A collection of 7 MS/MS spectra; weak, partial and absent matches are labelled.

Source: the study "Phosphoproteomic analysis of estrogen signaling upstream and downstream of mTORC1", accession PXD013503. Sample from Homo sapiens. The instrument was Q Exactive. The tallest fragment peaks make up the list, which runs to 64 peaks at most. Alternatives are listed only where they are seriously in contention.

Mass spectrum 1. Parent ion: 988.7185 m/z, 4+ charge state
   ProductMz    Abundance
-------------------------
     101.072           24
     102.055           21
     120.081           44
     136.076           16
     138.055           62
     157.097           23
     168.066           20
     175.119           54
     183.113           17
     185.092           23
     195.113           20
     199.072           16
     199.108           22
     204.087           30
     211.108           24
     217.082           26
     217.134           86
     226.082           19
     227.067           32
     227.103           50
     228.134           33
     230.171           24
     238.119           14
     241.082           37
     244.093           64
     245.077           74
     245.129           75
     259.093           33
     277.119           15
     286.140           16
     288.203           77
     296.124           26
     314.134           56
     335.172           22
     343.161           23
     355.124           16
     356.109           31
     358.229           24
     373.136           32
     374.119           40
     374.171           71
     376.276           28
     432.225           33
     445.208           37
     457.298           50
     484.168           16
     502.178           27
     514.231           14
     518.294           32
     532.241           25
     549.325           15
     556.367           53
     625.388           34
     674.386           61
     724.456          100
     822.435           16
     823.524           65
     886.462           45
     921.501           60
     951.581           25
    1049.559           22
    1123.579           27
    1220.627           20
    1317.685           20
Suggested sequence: not identified
Precursor neutral mass: 3950.845 Da

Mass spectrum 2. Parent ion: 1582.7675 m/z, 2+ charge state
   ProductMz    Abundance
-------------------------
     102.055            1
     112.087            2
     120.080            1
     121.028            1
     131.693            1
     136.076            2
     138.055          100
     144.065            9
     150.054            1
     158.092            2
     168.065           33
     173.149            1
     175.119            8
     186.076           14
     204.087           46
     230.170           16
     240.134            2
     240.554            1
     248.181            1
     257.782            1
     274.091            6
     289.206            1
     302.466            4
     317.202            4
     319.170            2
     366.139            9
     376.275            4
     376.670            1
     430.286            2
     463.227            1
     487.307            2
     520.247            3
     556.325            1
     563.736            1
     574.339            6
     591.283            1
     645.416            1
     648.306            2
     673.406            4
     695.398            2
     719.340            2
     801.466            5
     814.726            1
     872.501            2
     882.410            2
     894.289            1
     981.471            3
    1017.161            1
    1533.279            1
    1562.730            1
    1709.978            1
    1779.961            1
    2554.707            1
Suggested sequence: unidentified
Precursor neutral mass: 3163.520 Da

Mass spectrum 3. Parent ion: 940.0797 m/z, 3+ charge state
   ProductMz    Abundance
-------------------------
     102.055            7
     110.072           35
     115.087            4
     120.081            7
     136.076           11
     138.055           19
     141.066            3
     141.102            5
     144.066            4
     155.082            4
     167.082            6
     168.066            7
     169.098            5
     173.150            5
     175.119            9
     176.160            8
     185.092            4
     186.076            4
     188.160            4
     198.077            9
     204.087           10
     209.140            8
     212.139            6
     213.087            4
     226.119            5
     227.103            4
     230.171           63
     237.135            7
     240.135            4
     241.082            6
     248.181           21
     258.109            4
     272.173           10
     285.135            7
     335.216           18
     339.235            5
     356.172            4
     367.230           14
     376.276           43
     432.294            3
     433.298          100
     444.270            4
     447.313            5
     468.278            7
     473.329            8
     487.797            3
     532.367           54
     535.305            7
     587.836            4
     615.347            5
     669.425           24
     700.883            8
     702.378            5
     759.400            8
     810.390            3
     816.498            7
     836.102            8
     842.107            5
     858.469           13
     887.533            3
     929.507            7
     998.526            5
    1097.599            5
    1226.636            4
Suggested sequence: [+229.1629]-HTFSGVAS[+79.9663]VES[+79.9663]S[+79.9663]SGEAFHVGK[+229.1629]
Estimated probability: 35%
Next best: [+229.1629]-HTFSGVAS[+79.9663]VES[+79.9663]SS[+79.9663]GEAFHVGK[+229.1629] (confidence 30%); [+229.1629]-HTFSGVAS[+79.9663]VESS[+79.9663]S[+79.9663]GEAFHVGK[+229.1629] (confidence 30%)
The site of the modification is ambiguous.
Precursor neutral mass: 2817.217 Da
Ions assigned (best match): 102.06 = imm E; 110.07 = imm H; 120.08 = imm F; 209.14 = int HV-CO; 230.17 = cleaved tag; 237.14 = int HV; 258.11 = int GEA; 285.14 = int FH; 335.22 = y4++; 339.24 = a1; 356.17 = int AFH; 367.23 = b1; 376.28 = y1; 433.30 = y2; 444.27 = y6++; 468.28 = b2; 532.37 = y3; 615.35 = b3; 669.43 = y4; 702.38 = b4; 759.40 = b5; 816.50 = y5; 858.47 = b6; 887.53 = y6; 929.51 = b7; 998.53 = b8-H3PO4; 1097.60 = b9-H3PO4; 1226.64 = b10-H3PO4

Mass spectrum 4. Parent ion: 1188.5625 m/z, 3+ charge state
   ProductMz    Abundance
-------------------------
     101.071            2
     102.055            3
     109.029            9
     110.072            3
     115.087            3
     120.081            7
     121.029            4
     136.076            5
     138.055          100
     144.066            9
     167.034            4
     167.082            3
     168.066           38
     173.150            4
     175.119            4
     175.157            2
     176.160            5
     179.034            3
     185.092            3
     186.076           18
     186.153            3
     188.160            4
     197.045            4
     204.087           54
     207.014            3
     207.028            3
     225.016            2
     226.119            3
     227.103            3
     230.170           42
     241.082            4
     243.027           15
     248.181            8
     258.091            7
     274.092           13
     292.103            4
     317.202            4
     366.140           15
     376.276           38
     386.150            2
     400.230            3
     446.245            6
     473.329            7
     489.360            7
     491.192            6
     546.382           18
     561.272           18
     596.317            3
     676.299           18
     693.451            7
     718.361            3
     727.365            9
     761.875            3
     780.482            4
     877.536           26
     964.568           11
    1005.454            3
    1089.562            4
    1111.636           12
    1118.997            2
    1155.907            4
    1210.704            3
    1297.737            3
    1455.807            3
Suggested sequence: [+229.1629]-SEDDSAK[+229.1629]FDS[+79.9663]NEEDSASVFSPSFGLK[+229.1629] with an M+1 precursor
Estimated probability: 85%
Next best: [+229.1629]-SEDDS[+79.9663]AK[+229.1629]FDSNEEDSASVFSPSFGLK[+229.1629] with an M+1 precursor (confidence 15%)
The site of the modification is ambiguous.
Molecular formula: C143[13C]12H236N32[15N]3O58P
Calculated mass: 3561.6645 Da
Matched intensity: 39%
Bond coverage: 17 of 25
Protein match: DNA topoisomerase 2-beta (TOP2B, Q02880)
Precursor neutral mass: 3562.666 Da (M+1 peak)
Ions assigned (best match): 102.06 = imm E; 120.08 = imm F; 230.17 = cleaved tag; 317.20 = b1; 376.28 = y1; 446.25 = b2; 489.36 = y2; 546.38 = y3; 561.27 = b3; 596.32 = b7++; 676.30 = b4; 693.45 = y4; 718.36 = b9-H2O++; 727.37 = b9++; 761.88 = b10-H3PO4++; 780.48 = y5; 877.54 = y6; 964.57 = y7; 1005.45 = b14-H3PO4++; 1111.64 = y8; 1210.70 = y9; 1297.74 = y10; 1455.81 = y12

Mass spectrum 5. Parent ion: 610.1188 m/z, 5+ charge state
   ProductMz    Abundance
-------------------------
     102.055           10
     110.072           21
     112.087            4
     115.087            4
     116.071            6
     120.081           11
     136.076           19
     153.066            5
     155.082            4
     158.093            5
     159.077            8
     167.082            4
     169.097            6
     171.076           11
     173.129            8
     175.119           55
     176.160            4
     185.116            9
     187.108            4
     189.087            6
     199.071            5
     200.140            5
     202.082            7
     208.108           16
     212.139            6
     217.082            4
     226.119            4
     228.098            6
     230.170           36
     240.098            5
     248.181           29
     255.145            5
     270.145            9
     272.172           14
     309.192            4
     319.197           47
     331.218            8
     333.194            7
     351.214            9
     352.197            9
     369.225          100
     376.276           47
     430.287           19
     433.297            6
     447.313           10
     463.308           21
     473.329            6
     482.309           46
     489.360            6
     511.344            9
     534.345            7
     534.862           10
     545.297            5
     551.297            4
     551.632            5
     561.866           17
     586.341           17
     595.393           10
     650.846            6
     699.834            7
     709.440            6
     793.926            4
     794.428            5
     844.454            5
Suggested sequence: no reliable match
Precursor neutral mass: 3045.558 Da

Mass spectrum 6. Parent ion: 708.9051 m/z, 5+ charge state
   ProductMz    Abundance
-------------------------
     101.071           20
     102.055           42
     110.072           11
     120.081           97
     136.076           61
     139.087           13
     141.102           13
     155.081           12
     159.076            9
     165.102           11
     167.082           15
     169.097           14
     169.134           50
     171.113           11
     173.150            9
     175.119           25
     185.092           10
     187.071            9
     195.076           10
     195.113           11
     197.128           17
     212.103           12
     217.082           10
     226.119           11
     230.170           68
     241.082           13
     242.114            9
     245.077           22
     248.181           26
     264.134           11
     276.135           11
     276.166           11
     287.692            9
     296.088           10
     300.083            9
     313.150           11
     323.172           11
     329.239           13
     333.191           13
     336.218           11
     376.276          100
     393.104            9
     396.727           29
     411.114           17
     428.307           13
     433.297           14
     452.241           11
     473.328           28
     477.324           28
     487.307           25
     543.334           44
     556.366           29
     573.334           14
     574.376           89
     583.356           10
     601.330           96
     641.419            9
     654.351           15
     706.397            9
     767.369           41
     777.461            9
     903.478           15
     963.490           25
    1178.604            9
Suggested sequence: no peptide assigned
Precursor neutral mass: 3539.489 Da

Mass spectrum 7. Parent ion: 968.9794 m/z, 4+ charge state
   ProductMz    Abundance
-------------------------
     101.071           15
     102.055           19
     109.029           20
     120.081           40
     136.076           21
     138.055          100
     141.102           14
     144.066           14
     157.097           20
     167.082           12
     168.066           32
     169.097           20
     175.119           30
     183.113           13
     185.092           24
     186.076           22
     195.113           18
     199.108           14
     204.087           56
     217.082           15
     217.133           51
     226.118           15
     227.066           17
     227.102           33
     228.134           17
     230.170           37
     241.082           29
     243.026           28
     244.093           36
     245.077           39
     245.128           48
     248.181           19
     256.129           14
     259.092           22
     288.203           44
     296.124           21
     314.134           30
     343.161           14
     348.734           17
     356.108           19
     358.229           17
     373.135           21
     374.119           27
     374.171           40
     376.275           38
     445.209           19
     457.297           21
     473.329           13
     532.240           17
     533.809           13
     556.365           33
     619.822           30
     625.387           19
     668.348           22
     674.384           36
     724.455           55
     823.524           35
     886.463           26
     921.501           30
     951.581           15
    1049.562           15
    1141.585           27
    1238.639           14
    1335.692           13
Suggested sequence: not identified
Precursor neutral mass: 3871.888 Da